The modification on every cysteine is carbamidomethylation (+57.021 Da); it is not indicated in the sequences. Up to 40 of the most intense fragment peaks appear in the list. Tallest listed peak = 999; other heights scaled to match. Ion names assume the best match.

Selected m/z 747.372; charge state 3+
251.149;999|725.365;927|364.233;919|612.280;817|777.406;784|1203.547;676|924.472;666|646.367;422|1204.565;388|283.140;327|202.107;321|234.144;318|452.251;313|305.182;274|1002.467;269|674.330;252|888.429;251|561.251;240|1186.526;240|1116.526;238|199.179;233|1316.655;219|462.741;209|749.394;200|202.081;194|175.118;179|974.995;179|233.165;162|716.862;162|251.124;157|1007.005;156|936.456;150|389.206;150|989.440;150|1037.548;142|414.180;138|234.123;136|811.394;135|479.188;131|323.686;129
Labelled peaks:
251.149  b2
725.365  y6
364.233  b3
612.280  y5
777.406  b7
1203.547  y10
924.472  b8
646.367  b6
1204.565  y10 13C
283.140  internal-PGQ
234.144  y2
452.251  y4
305.182  y3
1002.467  y8
674.330  internal-PGQMFI
888.429  y7
561.251  internal-PGQMF
1186.526  y10-NH3
1116.526  y9
462.741  b8^2
202.081  internal-SN
389.206  b7^2
1037.548  b9
414.180  internal-PGQM
479.188  internal-SNNY
323.686  b6^2
Likeliest peptide: LHIPGQMFISNNYICFASK (secure, 99%)
Chemical formula: C102H154N26O27S2
Protein match: TBC1 domain family member 9B (TBC1D9B, Q66K14)
Residues: 317-335
Observed mass: 2239.094 Da
Order not fixed by the main ion series: L1-H2, P4-Q6, S18-K19

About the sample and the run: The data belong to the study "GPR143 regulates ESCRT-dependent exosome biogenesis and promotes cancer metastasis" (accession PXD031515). Source organism: Homo sapiens. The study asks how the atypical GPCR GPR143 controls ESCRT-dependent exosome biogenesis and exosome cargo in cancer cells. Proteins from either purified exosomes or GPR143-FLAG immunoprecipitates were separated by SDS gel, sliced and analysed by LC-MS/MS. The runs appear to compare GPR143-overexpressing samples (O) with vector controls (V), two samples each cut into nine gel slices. Instrument for these spectra: Q Exactive.